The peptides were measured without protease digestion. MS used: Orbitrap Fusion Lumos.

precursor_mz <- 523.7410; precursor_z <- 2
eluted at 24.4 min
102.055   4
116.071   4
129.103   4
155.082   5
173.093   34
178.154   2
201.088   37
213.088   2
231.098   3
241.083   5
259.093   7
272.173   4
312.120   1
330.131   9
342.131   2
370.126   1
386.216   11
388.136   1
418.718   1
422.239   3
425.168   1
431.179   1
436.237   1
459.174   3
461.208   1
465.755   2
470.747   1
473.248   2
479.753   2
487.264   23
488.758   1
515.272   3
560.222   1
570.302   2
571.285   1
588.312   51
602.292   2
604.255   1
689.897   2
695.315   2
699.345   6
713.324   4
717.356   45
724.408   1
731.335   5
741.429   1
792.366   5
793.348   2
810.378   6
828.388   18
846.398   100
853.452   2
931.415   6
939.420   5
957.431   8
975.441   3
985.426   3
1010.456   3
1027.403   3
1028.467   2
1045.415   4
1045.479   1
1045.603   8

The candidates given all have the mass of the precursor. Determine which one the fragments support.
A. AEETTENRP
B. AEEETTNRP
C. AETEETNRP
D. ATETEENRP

Answer: B
The number of matched b and y ions is 10 for A, 13 for B, 10 for C and 6 for D.

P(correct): 0.99
Peak identities: {"y1": 116.071, "y2": 272.173, "y3": 386.216, "y4": 487.264, "y5": 588.312, "y6": 717.356, "y7": 846.398, "y8": 975.441, "b2": 201.088, "b3": 330.131, "b4": 459.174, "b5": 560.222, "b8": 931.415, "y5-H2O": 570.302, "y5-NH3": 571.285, "y6-H2O": 699.345, "y7-H2O": 828.388, "y8-H2O": 957.431, "b3-H2O": 312.120, "a2": 173.093, "a4": 431.179, "int(ET-H2O)": 213.088, "int(ET)": 231.098, "int(EE-H2O)": 241.083, "int(EE)": 259.093, "int(EEE-H2O)": 370.126, "int(EEE)": 388.136, "int(TTNR)": 473.248, "imm. E": 102.055}